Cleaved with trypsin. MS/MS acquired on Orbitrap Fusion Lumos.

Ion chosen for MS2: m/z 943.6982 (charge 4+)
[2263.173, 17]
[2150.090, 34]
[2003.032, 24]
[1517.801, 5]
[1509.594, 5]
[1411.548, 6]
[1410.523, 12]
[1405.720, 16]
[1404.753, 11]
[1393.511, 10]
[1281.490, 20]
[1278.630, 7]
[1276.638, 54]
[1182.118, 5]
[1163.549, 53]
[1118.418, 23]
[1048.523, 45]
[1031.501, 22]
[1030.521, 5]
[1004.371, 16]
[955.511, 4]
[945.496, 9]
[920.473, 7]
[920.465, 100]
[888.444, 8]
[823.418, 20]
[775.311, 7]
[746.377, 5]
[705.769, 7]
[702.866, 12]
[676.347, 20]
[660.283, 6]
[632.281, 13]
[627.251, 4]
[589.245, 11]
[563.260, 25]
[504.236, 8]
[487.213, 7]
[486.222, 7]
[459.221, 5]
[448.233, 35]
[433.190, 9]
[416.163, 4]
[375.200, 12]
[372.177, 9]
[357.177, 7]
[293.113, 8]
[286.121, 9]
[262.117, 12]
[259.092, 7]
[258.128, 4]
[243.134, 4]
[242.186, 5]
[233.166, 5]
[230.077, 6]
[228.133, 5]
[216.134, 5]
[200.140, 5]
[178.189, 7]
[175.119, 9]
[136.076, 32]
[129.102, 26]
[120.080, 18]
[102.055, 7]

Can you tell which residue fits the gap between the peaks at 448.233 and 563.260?
Delta = 115.027; match: aspartate (D) (residue mass 115.027).

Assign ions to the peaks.
102.055 (immonium E); 120.080 (immonium F); 136.076 (immonium Y); 175.119 (y1); 200.140 (int(NL-CO)); 216.134 (b2); 228.133 (int(NL)); 230.077 (int(DN)); 242.186 (int(LK)); 243.134 (int(LE)); 259.092 (int(EE)); 262.117 (int(FN)); 286.121 (b5-H2O^2); 293.113 (int(YE)); 357.177 (int(NLE)); 372.177 (int(LEE)); 375.200 (int(LFN)); 448.233 (y3); 486.222 (int(NLEE)); 563.260 (y4); 589.245 (b5); 660.283 (b6); 676.347 (y5); 702.866 (y11^2); 705.769 (b12^2); 775.311 (b7); 823.418 (y6); 888.444 (y14^2); 920.465 (y7); 1004.371 (b9); 1030.521 (y8-H2O); 1031.501 (y8-NH3); 1048.523 (y8); 1118.418 (b10); 1163.549 (y9); 1276.638 (y10); 1281.490 (b11); 1393.511 (b12-NH3); 1410.523 (b12); 1509.594 (b13); 1517.801 (y12); 2003.032 (y16); 2150.090 (y17); 2263.173 (y18)

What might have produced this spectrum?
SKDEEADNDNYEVLFNLEELKLDQPFIDC(+57.02)IR
Reliability: near certain

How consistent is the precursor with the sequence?
The calculated m/z is 943.6978, so the error is +0.4 ppm.